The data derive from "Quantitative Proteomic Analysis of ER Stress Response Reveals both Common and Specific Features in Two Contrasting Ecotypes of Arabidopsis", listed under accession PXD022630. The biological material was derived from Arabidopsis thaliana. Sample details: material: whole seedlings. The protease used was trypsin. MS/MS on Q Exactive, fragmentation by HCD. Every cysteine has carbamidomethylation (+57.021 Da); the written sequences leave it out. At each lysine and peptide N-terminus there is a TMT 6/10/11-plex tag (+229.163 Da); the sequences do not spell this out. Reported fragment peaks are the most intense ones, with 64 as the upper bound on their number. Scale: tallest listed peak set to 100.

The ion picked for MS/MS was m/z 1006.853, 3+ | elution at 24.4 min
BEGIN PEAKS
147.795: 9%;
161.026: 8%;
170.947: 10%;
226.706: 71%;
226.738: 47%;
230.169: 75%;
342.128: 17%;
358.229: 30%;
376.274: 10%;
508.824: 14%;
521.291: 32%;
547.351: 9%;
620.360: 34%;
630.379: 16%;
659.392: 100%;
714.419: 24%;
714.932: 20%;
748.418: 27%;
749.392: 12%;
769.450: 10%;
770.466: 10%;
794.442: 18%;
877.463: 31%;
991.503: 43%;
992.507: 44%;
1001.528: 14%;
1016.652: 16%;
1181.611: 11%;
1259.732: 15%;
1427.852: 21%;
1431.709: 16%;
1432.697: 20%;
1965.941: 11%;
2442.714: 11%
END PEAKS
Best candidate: QYVQENPDEVCPAGWKPGEK
Estimated probability: 99%
Competing matches: none
Mods: only the fixed ones
Chemical formula: C126[13C]12H211N30[15N]3O40S
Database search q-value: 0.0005
Peptide ends: one end was not made by the enzyme
Residues the ladder does not order: P7-V10, P12-A13, G14-W15, P17-E19
Annotation: 230.169 -> cleaved tag, 342.128 -> int. PDE, 358.229 -> b1, 376.274 -> y1, 508.824 -> y5^2+, 521.291 -> b2, 620.360 -> b3, 630.379 -> y7^2+, 659.392 -> y4, 714.419 -> y9^2+, 714.932 -> y9^2+ M+1, 748.418 -> b4, 769.450 -> int. PAGWK, 794.442 -> y10^2+, 877.463 -> b5, 991.503 -> b6, 992.507 -> b6 M+1, 1016.652 -> y5, 1259.732 -> y7, 1427.852 -> y9, 1431.709 -> b10, 1432.697 -> b10 M+1